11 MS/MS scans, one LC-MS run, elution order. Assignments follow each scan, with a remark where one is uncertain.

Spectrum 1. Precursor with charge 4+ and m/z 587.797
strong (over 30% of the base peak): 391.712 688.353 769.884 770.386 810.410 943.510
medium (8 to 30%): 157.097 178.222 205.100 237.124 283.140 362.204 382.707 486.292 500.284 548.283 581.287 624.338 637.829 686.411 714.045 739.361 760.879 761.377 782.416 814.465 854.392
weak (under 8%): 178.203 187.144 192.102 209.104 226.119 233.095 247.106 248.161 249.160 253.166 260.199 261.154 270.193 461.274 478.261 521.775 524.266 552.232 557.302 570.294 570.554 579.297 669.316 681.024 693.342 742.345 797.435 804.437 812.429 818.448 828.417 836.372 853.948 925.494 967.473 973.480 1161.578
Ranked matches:
1. LRTEGD[Dehydrated]GVYTLNNEKQWTNK [80%]
Annotation:
253.17 b2-NH3
261.15 y2
270.19 b2
362.20 y3
500.28 b4
524.27 y8(2+)
548.28 y4
557.30 b5
581.29 y9(2+)
637.83 y10(2+)
688.35 y11(2+)
760.88 y12-H2O(2+)
761.38 y12-NH3(2+)
769.88 y12(2+)
770.39 y12(2+)+i
782.42 a8
804.44 y6
810.41 b8
973.48 b9

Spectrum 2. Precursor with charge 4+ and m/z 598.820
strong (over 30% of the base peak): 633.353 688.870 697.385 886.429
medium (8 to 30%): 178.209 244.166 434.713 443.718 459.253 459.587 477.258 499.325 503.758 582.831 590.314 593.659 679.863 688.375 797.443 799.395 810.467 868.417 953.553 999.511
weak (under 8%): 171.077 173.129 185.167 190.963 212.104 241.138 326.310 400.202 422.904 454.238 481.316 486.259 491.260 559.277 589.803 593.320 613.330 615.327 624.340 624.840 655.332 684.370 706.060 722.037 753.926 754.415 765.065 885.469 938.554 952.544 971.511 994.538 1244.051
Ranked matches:
1. VLREN[Deamidated]ADSLQTSLRPHADQLK [85%]
Theoretical neutral mass: 2391.2506 Da; Matched intensity: 61%; Order taken from the database: L2-N5, S12-K21
Annotation:
185.17 a2
241.14 b4-NH3(2+)
400.20 b7(2+)
434.71 b8-H2O(2+)
443.72 b8(2+)
486.26 y4-NH3
491.26 b9-H2O(2+)
582.83 y10(2+)
613.33 b5
624.34 y11-H2O(2+)
624.84 y11-NH3(2+)
633.35 y11(2+)
684.37 b6
688.38 y12-H2O(2+)
688.87 y12-NH3(2+)
697.39 y12(2+)
753.93 y13(2+)
765.07 y20(3+)
797.44 y14(2+)
799.40 b7
868.42 b8-H2O
886.43 b8
999.51 b9

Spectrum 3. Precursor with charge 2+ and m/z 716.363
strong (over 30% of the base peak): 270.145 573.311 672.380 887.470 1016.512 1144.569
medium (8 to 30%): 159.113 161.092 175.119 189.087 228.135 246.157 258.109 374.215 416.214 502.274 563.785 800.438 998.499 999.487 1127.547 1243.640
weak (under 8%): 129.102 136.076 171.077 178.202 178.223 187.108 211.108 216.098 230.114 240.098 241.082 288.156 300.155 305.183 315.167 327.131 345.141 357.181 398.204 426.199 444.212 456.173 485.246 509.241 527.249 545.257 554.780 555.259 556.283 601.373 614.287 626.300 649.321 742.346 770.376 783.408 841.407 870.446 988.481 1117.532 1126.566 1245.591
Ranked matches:
1. TSVQESQVAQQAR [99%]
Theoretical neutral mass: 1430.7114 Da; Matched intensity: 89%; Order taken from the database: T1-S2
Annotation:
159.11 internal SV-CO
161.09 a2
171.08 b2-H2O
175.12 y1
187.11 internal SV
189.09 b2
216.10 internal SQ
228.14 internal VQ
230.11 internal QE-CO
240.10 internal QE-H2O
246.16 y2
258.11 internal QE
270.15 b3-H2O
288.16 b3
315.17 internal SVQ
327.13 internal QES-H2O
345.14 internal QES
374.22 y3
398.20 b4-H2O
416.21 b4
444.21 internal SVQE
485.25 y4-NH3
502.27 y4
527.25 b5-H2O
545.26 b5
556.28 y5-NH3
563.79 y10-H2O(2+)
573.31 y5
672.38 y6
783.41 y7-NH3
800.44 y7
841.41 b8-H2O
870.45 y8-NH3
887.47 y8
998.50 y9-H2O
999.49 y9-NH3
1016.51 y9
1126.57 y10-H2O
1127.55 y10-NH3
1144.57 y10
1243.64 y11

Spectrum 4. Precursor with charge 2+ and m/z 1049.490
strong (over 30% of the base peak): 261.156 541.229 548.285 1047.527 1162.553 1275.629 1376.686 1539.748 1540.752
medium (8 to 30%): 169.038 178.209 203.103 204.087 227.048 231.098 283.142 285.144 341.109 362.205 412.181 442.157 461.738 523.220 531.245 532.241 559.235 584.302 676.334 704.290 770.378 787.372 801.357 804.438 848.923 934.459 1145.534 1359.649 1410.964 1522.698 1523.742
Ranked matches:
1. TEGDGVYTLN[Deamidated]NEKQWTNK [98%]
Theoretical neutral mass: 2096.9651 Da; Matched intensity: 75%; Order taken from the database: T1-E2, G3-V6, N11-E12, N17-K18
Annotation:
203.10 a2
231.10 b2
261.16 y2
362.21 y3
442.16 b5-H2O
531.25 a6
541.23 b6-H2O
548.29 y4
559.24 b6
676.33 y5
704.29 b7-H2O
770.38 y12(2+)
804.44 y6
934.46 y16(2+)
1047.53 y8
1145.53 y9-NH3
1162.55 y9
1275.63 y10
1359.65 y11-NH3
1376.69 y11
1539.75 y12
1540.75 y12+i

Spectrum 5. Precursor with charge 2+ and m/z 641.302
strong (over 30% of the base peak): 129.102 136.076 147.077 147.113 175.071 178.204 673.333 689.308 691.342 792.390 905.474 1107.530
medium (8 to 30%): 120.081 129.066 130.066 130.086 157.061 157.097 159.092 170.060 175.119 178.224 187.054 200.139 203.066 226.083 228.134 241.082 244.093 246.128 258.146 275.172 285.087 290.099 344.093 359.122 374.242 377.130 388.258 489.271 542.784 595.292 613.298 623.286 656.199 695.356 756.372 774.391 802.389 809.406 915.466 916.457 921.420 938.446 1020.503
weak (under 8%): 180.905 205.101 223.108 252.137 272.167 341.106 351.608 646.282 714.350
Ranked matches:
1. SSSDLTW[Oxidation]DNLK [90%]
Theoretical neutral mass: 1280.5885 Da; Matched intensity: 53%; Order taken from the database: N9-L10
Annotation:
129.10 y1-H2O
130.09 y1-NH3
147.08 a2
147.11 y1
157.06 b2-H2O
159.09 Imm-W
175.07 b2
200.14 internal NL-CO
203.07 internal SD
228.13 internal NL
244.09 b3-H2O
290.10 internal SSD
359.12 b4-H2O
374.24 y3
377.13 b4
489.27 y4
673.33 y5-H2O
691.34 y5
792.39 y6
905.47 y7
1020.50 y8
1107.53 y9

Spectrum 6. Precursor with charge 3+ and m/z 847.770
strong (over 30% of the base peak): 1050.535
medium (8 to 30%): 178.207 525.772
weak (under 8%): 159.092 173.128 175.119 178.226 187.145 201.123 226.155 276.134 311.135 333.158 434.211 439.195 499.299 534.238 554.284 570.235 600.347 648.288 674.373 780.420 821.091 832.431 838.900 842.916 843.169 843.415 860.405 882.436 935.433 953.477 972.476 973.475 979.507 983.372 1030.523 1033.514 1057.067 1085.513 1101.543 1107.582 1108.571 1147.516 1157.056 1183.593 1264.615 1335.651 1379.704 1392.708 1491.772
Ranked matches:
1. TKTETITGFQVDAVPAN[Ammonia-loss]GQTPVQR [45%]
2. TKTETITGFQVDAVPANGQ[Ammonia-loss]TPVQR [30%]
Annotation, taking the likeliest candidate:
175.12 y1
276.13 internal FQ
333.16 internal GFQ
499.30 y4
525.77 y10(2+)
554.28 b10(2+)
600.35 y5
674.37 b6
832.43 b8
882.44 y8
953.48 y9
979.51 b9
1033.51 y10-NH3
1050.54 y10
1107.58 b10
1335.65 y13
1392.71 b13
1491.77 b14

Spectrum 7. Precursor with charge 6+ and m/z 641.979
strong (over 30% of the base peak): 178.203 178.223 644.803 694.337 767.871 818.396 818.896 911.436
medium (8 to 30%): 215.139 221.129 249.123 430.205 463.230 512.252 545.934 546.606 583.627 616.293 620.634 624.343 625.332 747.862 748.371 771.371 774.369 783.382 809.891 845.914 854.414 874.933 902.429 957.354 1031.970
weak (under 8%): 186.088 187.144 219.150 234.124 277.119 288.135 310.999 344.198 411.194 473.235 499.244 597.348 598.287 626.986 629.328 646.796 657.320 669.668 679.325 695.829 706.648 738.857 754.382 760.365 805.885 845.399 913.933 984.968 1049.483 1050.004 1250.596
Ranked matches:
1. EGETKAVDTVHTPEAAANFELTFVGPQHAGSYRC[Carbamidomethyl]R via the M+1 peak [90%]
Theoretical neutral mass: 3844.8227 Da; Matched intensity: 72%; Order taken from the database: E1-A6, V7-E14, P26-R35
Annotation:
186.09 internal AN
187.14 internal LT-CO
215.14 internal LT
221.13 internal TF-CO
249.12 internal TF
277.12 internal FE
411.19 y10(3+)
430.21 y11(3+)
463.23 y12(3+)
512.25 y13(3+)
545.93 y14(3+)
583.63 y15(3+)
598.29 b6-H2O
616.29 b6
644.80 y11(2+)
694.34 y12(2+)
738.86 b14-H2O(2+)
747.86 b14(2+)
767.87 y13(2+)
771.37 b22(3+)
774.37 b15-H2O(2+)
783.38 b15(2+)
809.89 b16-H2O(2+)
818.40 y14(2+)
818.90 b16(2+)
845.40 b17-H2O(2+)
845.91 b17-NH3(2+)
854.41 b17(2+)
874.93 y15(2+)
902.43 b18-H2O(2+)
911.44 b18(2+)
984.97 b19(2+)
1049.48 b20(2+)
1250.60 b12-H2O

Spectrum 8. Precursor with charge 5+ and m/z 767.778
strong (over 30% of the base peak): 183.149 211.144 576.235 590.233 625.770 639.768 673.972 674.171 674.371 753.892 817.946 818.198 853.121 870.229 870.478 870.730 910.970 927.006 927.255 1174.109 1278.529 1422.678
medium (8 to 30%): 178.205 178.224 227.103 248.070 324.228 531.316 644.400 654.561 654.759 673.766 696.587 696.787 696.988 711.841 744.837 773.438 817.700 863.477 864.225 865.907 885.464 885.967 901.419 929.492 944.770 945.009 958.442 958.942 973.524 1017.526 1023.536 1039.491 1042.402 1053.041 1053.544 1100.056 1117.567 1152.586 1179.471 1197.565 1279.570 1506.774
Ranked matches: no reliable match

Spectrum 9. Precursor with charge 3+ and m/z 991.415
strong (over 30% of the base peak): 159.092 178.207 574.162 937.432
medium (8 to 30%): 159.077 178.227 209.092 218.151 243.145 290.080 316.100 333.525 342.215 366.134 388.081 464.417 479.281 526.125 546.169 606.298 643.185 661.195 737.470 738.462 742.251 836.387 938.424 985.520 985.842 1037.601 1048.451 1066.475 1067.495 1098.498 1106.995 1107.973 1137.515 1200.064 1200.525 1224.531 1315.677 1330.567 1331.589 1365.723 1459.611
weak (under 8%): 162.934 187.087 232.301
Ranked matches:
1. C[Pyro-carbamidomethyl]DEWSVNSAGKIEC[Carbamidomethyl]ESAETTEDC[Carbamidomethyl]IAK [70%]
Annotation:
159.08 internal SA
159.09 Imm-W
218.15 y2
290.08 internal EC[Carbamidomethyl]
388.08 b3
546.17 a4
574.16 b4
606.30 y5
643.19 b5-H2O
661.20 b5
742.25 b6-H2O
836.39 y7
937.43 y8
1048.45 y9-H2O
1066.48 y9
1107.00 y20(2+)
1137.52 y10
1224.53 y11
1330.57 b12
1459.61 b13

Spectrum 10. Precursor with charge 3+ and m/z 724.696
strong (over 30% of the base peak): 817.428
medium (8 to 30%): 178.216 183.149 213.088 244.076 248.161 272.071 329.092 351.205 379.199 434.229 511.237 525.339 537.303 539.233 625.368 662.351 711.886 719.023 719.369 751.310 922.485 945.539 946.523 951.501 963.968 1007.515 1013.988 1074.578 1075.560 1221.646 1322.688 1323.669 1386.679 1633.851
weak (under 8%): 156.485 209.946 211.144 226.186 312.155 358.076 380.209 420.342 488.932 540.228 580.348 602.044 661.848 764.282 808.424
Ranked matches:
1. C[Carbamidomethyl]E[Dehydrated]GPIPDVTFELLREGETK [90%]
Theoretical neutral mass: 2171.0569 Da; Matched intensity: 66%; Order taken from the database: C1-E2, P4-I5, P6-D7, R14-E15, G16-E17, T18-K19
Annotation:
183.15 internal PI-CO
211.14 internal PI
213.09 internal PD
244.08 a2
248.16 y2
272.07 b2
312.16 internal PDV
329.09 b3
379.20 internal E[Dehydrated]GPI
434.23 y4
511.24 a5
539.23 b5
661.85 y11(2+)
662.35 y11(2+)+i
719.02 parent-NH3(3+)
719.37 y6
751.31 b7
808.42 y14-H2O(2+)
817.43 y14(2+)
922.49 y16(2+)
945.54 y8
1074.58 y9
1221.65 y10
1322.69 y11
1633.85 y14

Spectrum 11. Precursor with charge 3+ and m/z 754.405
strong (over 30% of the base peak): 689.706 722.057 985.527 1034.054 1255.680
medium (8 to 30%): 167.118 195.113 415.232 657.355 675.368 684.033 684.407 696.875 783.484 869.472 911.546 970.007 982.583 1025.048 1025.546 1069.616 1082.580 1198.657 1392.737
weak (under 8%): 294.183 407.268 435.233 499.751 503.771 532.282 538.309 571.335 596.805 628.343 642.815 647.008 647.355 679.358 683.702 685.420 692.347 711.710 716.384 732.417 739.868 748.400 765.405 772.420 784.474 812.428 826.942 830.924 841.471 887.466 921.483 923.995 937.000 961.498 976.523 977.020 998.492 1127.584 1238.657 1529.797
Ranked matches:
1. GQGTPPSGPGVGRAGVLGAAGDRAR [25%]
Annotation:
435.23 y9-NH3(2+)
679.36 b16-H2O(2+)
716.38 y7
748.40 parent-H2O(3+)
869.47 y9-NH3
921.48 b22-H2O(2+)
1025.55 y11-NH3

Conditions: Sample species: Macaca mulatta. Sample conditions: material: depleted plasma; health: cortical injury of primary motor cortex; time: 14 days after injury (before second infusion). Digestion: trypsin. MS2 spectra: HCD, acquired on Orbitrap Fusion Lumos.